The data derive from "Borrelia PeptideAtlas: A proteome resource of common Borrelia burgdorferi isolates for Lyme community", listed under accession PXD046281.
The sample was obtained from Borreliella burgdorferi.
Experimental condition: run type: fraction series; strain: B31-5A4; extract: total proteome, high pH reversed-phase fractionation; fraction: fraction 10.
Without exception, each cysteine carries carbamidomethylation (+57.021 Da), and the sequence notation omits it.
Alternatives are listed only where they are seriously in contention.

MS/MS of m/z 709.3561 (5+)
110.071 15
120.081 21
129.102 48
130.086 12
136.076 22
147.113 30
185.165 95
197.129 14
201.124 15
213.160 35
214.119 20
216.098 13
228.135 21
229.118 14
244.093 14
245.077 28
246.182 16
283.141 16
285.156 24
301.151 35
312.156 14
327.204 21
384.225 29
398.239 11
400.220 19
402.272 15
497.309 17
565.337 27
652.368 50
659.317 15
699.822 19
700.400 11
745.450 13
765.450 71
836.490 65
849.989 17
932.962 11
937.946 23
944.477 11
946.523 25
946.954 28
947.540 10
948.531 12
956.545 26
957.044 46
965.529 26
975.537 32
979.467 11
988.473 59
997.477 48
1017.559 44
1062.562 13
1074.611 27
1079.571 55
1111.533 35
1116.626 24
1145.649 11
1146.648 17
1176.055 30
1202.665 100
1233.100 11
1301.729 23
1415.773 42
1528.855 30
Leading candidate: unassigned